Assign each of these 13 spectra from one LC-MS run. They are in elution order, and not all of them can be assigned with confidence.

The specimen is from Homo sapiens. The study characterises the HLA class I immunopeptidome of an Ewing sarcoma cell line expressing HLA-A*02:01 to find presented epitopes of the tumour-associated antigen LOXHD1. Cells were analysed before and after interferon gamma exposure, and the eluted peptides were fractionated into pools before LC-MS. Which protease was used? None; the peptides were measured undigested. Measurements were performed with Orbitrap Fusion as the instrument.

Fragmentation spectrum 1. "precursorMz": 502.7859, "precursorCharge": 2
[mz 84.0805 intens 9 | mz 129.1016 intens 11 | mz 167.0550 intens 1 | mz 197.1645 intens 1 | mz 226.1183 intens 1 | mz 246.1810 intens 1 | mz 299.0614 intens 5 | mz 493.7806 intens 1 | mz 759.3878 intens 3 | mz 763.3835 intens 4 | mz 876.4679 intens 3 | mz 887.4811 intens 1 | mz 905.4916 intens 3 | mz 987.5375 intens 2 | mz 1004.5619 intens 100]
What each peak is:
ion	m/z
y2 +KV	246.1810
y7	763.3835
y8 +L	876.4679
b7	759.3878
b8 +K	887.4811
precursor-H2O(2+)	493.7806
precursor	1004.5619
imm K-NH3	84.0805
Possible peptides:
  KLAETTDKV (0.90)
Chemical formula: C43H77N11O16
Mass error: +2.3 ppm
Backbone bonds with an ion: 4 of 8
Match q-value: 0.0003
Organism: Homo sapiens
Observed mass: 1003.557 Da

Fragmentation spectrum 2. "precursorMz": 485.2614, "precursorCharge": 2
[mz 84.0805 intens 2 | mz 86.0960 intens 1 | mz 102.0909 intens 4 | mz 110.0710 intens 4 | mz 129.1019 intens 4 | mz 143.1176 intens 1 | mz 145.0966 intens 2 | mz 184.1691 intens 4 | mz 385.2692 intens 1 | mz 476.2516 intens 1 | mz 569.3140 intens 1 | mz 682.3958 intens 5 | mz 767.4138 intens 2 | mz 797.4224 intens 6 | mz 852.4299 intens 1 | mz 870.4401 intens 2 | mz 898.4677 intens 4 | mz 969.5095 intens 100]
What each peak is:
ion	m/z
y5	569.3140
y6 +I	682.3958
y7 +D	797.4224
y8 +T	898.4677
b8	852.4299
a2	145.0966
precursor-H2O(2+)	476.2516
precursor	969.5095
imm L/I	86.0960
imm H	110.0710
Possible peptides:
  ATDIRTHGV (0.99)
Chemical formula: C40H68N14O14
Mass error: +4.4 ppm
Backbone bonds with an ion: 5 of 8
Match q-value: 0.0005
Organism: Homo sapiens
Observed mass: 968.508 Da

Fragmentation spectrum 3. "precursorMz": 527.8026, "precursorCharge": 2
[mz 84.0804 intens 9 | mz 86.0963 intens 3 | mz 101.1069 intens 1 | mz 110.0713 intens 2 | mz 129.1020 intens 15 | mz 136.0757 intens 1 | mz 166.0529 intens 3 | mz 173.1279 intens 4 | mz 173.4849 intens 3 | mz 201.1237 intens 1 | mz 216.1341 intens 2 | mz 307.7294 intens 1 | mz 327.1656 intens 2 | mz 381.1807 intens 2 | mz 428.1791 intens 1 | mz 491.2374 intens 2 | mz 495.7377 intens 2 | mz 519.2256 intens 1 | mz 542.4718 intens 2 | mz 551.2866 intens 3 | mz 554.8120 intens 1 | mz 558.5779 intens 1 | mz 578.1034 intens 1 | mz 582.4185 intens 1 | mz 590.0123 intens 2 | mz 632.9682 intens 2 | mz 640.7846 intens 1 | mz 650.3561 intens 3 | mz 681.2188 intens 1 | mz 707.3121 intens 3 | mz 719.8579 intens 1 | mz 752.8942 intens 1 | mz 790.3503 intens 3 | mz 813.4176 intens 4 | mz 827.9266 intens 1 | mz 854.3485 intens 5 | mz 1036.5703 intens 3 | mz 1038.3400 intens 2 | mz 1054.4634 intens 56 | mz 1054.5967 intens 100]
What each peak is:
ion	m/z
y1 +M(+15.99)	166.0529
y3 +SK	381.1807
y5 +GL	551.2866
y6 +V	650.3561
y7 +Y	813.4176
a1	101.1069
precursor	1054.5967
imm K-NH3	84.0804
imm L/I	86.0963
imm Y	136.0757
Possible peptides:
  KIYVGLSKM(+15.99) (0.90)
Chemical formula: C48H83N11O13S
Mass error: +1.3 ppm
Backbone bonds with an ion: 5 of 8
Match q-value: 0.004
Organism: Homo sapiens
Observed mass: 1053.591 Da

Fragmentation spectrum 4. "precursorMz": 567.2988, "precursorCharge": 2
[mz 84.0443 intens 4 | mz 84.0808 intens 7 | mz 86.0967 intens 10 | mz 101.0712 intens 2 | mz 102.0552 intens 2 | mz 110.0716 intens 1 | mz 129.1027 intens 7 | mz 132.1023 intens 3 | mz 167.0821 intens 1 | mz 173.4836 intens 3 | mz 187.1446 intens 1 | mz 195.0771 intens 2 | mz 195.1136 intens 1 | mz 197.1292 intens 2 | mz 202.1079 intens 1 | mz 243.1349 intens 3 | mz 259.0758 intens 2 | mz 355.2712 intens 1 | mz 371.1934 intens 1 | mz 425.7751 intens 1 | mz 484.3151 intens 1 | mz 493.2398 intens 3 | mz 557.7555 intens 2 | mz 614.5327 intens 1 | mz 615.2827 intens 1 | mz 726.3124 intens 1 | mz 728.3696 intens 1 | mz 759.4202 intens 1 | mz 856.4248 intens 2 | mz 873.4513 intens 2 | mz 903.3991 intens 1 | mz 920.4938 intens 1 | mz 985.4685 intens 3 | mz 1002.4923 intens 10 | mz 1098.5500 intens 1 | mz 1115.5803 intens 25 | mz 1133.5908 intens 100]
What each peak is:
ion	m/z
y1 +L	132.1023
b3 +KIL	355.2712
b4 +E	484.3151
b7 +M(+15.99)QN	873.4513
b8 +E	1002.4923
y2-H2O	243.1349
b7-NH3	856.4248
b8-NH3	985.4685
b8-NH3(2+)	493.2398
precursor	1133.5908
imm E-H2O	84.0443
imm K-NH3	84.0808
imm L/I	86.0967
imm Q	101.0712
imm E	102.0552
Possible peptides:
  KILEM(+15.99)QNEL (0.99)
Chemical formula: C48H84N12O17S
Mass error: +2.9 ppm
Backbone bonds with an ion: 4 of 8
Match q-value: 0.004
Organism: Homo sapiens
Observed mass: 1132.583 Da

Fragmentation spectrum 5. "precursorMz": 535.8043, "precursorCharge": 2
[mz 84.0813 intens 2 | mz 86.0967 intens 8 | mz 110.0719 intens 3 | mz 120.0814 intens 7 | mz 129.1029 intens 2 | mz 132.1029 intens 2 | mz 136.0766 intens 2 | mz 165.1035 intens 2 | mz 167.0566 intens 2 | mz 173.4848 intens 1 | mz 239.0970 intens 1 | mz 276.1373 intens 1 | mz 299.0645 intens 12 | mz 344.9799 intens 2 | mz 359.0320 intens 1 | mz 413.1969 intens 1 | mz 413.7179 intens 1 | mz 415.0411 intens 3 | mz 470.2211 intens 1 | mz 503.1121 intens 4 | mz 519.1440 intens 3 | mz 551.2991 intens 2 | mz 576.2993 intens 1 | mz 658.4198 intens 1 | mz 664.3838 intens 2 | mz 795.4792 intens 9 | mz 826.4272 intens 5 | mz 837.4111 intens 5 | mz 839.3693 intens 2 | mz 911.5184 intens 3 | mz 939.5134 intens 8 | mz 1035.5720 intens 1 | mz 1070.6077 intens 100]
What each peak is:
ion	m/z
y1 +I	132.1029
y6	658.4198
y7 +H	795.4792
b2 +FQ	276.1373
b3 +H	413.1969
b4 +G	470.2211
b7 +KVE	826.4272
b7(2+)	413.7179
b8 +I	939.5134
a8	911.5184
precursor	1070.6077
imm K-NH3	84.0813
imm L/I	86.0967
imm H	110.0719
imm F	120.0814
Possible peptides:
  FQHGKVEII (0.99)
Chemical formula: C50H79N13O13
Mass error: +1.9 ppm
Backbone bonds with an ion: 5 of 8
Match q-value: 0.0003
Observed mass: 1069.594 Da

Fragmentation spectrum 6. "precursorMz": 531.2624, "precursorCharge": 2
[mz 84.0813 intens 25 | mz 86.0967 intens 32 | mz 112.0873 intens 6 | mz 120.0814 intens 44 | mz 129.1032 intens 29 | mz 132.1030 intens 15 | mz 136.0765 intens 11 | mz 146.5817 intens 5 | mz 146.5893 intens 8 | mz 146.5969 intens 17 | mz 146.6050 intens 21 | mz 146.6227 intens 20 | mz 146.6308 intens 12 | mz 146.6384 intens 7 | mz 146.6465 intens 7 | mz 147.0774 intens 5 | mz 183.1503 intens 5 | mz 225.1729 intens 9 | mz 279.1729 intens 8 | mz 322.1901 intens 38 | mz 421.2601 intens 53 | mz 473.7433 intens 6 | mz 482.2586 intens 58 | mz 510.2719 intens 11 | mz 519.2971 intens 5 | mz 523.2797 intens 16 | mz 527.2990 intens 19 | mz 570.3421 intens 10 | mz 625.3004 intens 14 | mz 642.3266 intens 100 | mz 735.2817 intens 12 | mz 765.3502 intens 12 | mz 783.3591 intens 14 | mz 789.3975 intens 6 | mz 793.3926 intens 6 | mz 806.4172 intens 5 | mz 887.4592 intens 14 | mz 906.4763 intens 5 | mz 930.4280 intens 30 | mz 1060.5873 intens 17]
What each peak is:
ion	m/z
y1 +L	132.1030
y2 +F	279.1729
y7	887.4592
b7	783.3591
b8 +F	930.4280
b7-H2O	765.3502
a2	147.0774
imm K-NH3	84.0813
imm L/I	86.0967
imm F	120.0814
imm Y	136.0765
Possible peptides:
  SSYKESTFL (0.90)
Chemical formula: C48H72N10O17
Mass error: +2.4 ppm
Backbone bonds with an ion: 3 of 8
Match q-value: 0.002
Organism: Homo sapiens
Observed mass: 1060.510 Da
Probable co-eluting peptide: RLAADDFRV, charge 2, m/z 531.79; its peaks: y3 421.2601, b5 527.2990, b6 642.3266, b7 789.3975, y7 793.3926, y8 906.4763

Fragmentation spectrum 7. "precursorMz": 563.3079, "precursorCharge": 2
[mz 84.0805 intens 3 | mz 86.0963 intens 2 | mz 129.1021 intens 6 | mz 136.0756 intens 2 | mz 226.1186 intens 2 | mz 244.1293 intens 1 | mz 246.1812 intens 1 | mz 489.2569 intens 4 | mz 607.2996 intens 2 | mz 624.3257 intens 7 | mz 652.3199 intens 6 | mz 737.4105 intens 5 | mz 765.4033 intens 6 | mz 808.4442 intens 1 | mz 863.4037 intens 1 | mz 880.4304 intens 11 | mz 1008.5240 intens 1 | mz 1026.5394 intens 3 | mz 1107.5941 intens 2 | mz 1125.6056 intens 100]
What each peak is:
ion	m/z
y2 +KV	246.1812
b4	489.2569
b5 +Y	652.3199
b6 +I	765.4033
b7 +D	880.4304
b8 +K	1008.5240
b7-NH3	863.4037
a5	624.3257
a6	737.4105
precursor	1125.6056
imm K-NH3	84.0805
imm L/I	86.0963
imm Y	136.0756
Possible peptides:
  RFANYIDKV (0.99)
Chemical formula: C52H80N14O14
Mass error: +3.0 ppm
Backbone bonds with an ion: 5 of 8
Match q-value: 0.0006
Organism: Homo sapiens
Observed mass: 1124.601 Da

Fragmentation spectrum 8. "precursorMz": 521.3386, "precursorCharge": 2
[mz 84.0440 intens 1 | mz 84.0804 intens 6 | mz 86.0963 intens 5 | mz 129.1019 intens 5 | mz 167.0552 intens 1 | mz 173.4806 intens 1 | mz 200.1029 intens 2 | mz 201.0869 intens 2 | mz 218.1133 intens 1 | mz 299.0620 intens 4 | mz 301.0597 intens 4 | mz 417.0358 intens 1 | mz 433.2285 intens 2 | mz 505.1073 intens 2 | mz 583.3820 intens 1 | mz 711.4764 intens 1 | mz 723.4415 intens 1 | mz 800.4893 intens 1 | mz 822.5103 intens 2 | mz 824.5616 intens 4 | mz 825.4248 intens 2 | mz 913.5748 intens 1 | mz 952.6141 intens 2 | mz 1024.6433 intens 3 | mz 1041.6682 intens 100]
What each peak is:
ion	m/z
y2 +QA	218.1133
y7	800.4893
y8 +L	913.5748
b6	711.4764
b7 +L	824.5616
b8 +Q	952.6141
y2-H2O	200.1029
y2-NH3	201.0869
precursor	1041.6682
imm E-H2O	84.0440
imm K-NH3	84.0804
imm L/I	86.0963
Possible peptides:
  KLLKEVLQA (0.90)
Chemical formula: C48H88N12O13
Mass error: +3.1 ppm
Backbone bonds with an ion: 5 of 8
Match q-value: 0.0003
Organism: Homo sapiens
Observed mass: 1040.663 Da

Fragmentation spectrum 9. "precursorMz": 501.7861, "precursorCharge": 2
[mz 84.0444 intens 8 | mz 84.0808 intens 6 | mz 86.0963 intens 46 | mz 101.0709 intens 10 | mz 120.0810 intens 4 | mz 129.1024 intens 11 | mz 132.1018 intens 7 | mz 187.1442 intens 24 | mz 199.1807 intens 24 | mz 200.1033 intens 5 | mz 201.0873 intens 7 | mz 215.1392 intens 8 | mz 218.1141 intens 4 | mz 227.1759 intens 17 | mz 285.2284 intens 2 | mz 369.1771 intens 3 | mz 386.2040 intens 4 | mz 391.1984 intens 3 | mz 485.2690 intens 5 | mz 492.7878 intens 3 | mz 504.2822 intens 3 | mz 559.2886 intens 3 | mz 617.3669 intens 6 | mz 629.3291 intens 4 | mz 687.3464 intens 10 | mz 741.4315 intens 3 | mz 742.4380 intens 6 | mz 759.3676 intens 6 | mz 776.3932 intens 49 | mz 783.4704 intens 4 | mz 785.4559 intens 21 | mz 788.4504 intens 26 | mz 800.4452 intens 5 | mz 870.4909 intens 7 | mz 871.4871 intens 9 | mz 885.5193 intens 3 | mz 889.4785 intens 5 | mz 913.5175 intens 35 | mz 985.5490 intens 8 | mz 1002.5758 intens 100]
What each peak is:
ion	m/z
y2 +QA	218.1141
y4 +PA	386.2040
y6 +KD	629.3291
y7 +F	776.3932
y8 +L	889.4785
b2 +LL	227.1759
b5 +FKD	617.3669
b7 +PA	785.4559
b8 +Q	913.5175
y2-H2O	200.1033
y2-NH3	201.0873
y4-NH3	369.1771
y7-NH3	759.3676
a2	199.1807
a8	885.5193
internal FKD	391.1984
internal LFKD	504.2822
imm Q-NH3	84.0444
imm K-NH3	84.0808
imm L/I	86.0963
imm Q	101.0709
imm F	120.0810
Possible peptides:
  LLFKDPAQA (0.99)
Chemical formula: C47H75N11O13
Mass error: +3.1 ppm
Backbone bonds with an ion: 6 of 8
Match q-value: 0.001
Organism: Homo sapiens
Observed mass: 1001.558 Da

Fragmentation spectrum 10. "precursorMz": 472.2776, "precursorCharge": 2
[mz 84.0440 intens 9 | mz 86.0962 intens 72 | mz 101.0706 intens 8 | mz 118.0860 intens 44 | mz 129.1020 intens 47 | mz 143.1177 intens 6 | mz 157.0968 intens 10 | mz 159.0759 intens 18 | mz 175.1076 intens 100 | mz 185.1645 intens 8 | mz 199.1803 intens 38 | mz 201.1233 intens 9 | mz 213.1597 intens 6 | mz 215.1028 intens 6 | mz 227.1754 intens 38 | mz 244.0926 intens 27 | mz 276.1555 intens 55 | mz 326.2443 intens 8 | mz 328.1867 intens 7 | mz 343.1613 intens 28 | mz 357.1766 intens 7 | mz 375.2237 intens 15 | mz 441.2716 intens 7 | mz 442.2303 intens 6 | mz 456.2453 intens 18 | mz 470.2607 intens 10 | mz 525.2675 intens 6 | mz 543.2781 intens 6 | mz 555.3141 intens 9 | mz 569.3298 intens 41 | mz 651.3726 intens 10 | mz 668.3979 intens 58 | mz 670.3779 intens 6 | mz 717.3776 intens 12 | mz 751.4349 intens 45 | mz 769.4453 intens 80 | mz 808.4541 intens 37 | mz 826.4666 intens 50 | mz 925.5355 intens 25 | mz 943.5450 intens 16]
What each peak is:
ion	m/z
y1 +V	118.0860
y2 +G	175.1076
y3 +T	276.1555
y4 +V	375.2237
y7 +VDQ	717.3776
b2 +IL	227.1754
b3 +V	326.2443
b4 +D	441.2716
b5 +Q	569.3298
b6 +V	668.3979
b7 +T	769.4453
b8 +G	826.4666
y2-H2O	157.0968
b6-NH3	651.3726
b7-H2O	751.4349
b8-H2O	808.4541
a2	199.1803
precursor	943.5450
internal TG	159.0759
internal LV-CO	185.1645
internal VT	201.1233
internal LV	213.1597
internal VD	215.1028
internal DQ	244.0926
internal LVD	328.1867
internal VDQ	343.1613
internal VDQV	442.2303
internal LVDQ	456.2453
imm Q-NH3	84.0440
imm L/I	86.0962
imm Q	101.0706
Possible peptides:
  ILVDQVTGV (0.99)
Chemical formula: C42H74N10O14
Mass error: +2.2 ppm
Backbone bonds with an ion: 7 of 8
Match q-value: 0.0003
Observed mass: 942.541 Da

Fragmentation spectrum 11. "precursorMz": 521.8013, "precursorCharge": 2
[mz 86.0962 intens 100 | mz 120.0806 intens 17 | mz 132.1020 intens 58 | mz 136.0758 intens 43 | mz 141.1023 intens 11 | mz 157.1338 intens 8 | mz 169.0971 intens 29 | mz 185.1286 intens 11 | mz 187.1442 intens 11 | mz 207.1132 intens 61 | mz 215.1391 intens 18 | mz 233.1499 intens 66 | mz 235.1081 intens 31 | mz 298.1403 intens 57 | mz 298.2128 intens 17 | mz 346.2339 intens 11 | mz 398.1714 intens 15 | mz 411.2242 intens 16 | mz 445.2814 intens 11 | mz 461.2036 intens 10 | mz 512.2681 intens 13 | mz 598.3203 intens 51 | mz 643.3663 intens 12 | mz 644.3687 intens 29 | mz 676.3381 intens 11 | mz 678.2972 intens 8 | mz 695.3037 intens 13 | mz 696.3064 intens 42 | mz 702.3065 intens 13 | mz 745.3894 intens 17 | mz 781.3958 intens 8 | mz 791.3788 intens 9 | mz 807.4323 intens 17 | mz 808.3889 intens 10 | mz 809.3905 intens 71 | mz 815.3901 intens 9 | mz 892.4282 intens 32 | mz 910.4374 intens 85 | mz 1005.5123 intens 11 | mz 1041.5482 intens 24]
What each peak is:
ion	m/z
y1 +I	132.1020
y6	598.3203
y7 +F	745.3894
b2 +AL	185.1286
b3 +I	298.2128
b4 +F	445.2814
a2	157.1338
imm L/I	86.0962
imm F	120.0806
Possible peptides:
  ALIFPGPQSI (0.90)
Chemical formula: C50H79N11O13
Mass error: +2.1 ppm
Backbone bonds with an ion: 4 of 9
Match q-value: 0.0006
Organism: Homo sapiens
Observed mass: 1041.588 Da

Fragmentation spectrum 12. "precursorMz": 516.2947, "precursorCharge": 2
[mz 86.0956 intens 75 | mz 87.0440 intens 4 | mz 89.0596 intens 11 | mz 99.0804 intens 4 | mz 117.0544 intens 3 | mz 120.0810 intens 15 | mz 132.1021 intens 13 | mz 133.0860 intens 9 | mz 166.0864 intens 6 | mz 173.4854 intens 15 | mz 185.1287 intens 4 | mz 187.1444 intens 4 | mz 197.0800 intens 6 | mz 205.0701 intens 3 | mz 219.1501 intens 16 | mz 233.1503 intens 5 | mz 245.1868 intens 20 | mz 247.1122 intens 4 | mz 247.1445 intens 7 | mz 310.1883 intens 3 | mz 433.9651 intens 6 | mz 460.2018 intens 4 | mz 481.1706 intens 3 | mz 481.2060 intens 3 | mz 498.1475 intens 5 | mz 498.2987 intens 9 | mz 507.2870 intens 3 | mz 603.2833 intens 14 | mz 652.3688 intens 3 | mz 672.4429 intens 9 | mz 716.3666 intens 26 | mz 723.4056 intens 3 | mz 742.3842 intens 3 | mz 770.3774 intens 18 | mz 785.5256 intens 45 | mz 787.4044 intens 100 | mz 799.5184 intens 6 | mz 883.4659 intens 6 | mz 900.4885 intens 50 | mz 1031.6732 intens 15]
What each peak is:
ion	m/z
y1 +L	132.1021
y2 +L	245.1868
b2 +VM(+15.99)	247.1122
b5 +LEN	603.2833
b6 +L	716.3666
b7 +A	787.4044
b8 +L	900.4885
b6-CH4SO	652.3688
b7-CH4SO	723.4056
b7-NH3	770.3774
b8-NH3	883.4659
precursor-H2O(2+)	507.2870
internal LA	185.1287
imm L/I	86.0956
Possible peptides:
  VM(+15.99)LENLALL (0.75)
  VM(+15.99)LENLALI (0.20)
The I/L forms fit the peaks equally well.
Observed mass: 1030.575 Da

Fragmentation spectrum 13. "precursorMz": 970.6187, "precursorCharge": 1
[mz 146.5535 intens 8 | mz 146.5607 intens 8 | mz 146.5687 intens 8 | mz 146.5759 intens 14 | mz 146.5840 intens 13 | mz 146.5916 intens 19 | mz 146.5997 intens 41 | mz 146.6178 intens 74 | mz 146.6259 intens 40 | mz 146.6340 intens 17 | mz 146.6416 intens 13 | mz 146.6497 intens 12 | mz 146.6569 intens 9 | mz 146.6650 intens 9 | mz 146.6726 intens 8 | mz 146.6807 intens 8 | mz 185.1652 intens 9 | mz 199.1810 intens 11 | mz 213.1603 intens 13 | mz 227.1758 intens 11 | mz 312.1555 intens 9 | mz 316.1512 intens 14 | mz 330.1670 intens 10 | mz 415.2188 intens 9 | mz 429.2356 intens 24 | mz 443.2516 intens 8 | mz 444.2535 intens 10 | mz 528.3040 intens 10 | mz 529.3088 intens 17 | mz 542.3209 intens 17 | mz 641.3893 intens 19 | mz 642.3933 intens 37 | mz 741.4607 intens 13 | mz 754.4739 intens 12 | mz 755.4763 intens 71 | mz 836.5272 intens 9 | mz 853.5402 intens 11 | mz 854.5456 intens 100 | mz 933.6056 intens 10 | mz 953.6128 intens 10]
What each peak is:
ion	m/z
b2 +IL	227.1758
b4 +TD	443.2516
b5 +V	542.3209
b6 +V	641.3893
b7 +I	754.4739
b8 +V	853.5402
a2	199.1810
Possible peptides:
  ILTDVVIVV (0.90)
Chemical formula: C46H83N9O13
Mass error: +0.4 ppm
Backbone bonds with an ion: 6 of 8
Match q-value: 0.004
Organism: Homo sapiens
Observed mass: 969.611 Da